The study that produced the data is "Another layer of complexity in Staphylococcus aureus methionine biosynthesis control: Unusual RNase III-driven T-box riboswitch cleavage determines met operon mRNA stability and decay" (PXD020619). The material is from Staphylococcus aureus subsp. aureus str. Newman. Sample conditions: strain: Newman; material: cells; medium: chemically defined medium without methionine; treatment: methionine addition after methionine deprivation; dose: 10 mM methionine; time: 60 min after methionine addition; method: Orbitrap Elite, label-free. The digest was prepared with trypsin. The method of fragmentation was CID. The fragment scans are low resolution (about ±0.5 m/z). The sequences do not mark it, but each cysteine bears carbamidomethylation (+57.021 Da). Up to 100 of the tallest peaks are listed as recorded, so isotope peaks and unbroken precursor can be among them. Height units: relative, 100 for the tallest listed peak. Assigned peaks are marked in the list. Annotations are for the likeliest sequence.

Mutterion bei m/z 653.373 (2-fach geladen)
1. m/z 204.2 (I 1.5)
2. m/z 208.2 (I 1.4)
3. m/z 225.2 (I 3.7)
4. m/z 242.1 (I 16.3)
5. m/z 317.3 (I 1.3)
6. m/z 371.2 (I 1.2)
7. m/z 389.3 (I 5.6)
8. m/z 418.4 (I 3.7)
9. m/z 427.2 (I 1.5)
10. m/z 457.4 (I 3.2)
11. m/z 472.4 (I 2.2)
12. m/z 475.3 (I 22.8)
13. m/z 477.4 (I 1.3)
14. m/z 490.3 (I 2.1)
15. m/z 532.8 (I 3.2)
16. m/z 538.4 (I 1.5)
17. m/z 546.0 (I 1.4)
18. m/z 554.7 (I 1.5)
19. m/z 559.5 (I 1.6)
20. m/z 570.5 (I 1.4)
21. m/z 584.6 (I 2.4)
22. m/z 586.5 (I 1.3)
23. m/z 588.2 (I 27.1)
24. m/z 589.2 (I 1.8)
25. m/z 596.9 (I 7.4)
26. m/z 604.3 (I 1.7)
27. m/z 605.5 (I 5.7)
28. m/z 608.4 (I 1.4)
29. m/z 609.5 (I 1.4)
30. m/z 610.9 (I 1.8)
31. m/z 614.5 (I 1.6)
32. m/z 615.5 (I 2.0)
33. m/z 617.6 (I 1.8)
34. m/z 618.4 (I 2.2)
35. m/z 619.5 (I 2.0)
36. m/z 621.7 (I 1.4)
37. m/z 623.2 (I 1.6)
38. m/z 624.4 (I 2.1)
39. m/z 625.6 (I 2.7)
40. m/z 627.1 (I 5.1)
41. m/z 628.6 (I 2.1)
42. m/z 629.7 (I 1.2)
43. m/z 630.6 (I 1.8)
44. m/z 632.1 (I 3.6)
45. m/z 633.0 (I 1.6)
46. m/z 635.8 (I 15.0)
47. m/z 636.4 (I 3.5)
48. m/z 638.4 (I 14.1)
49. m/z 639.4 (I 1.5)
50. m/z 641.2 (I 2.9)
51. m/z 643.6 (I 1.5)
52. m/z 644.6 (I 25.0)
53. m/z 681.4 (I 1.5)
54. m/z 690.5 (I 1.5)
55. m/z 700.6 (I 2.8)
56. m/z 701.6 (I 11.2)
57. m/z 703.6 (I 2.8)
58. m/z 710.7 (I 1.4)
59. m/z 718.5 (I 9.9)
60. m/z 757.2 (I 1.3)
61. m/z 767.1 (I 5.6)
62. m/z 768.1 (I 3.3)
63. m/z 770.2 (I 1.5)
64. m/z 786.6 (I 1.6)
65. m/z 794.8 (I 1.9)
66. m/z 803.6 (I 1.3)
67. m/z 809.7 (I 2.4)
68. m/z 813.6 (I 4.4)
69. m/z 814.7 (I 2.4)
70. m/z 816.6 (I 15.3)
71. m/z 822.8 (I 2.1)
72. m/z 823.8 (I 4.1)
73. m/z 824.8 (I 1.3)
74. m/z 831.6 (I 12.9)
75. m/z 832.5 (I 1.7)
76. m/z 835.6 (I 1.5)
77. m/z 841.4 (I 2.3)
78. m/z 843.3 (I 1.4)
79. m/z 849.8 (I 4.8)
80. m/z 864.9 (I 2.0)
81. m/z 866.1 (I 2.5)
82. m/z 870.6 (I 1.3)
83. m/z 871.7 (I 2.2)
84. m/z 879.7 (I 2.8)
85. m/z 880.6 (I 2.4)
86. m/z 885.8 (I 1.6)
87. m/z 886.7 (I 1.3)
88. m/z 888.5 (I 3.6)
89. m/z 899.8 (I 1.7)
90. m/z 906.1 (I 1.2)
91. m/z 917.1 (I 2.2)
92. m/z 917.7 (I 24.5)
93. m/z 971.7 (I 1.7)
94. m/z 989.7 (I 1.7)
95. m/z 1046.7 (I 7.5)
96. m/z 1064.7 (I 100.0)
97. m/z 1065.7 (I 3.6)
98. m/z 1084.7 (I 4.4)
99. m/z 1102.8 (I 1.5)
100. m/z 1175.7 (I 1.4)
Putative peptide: no reliable match
Observed mass: 1304.731 Da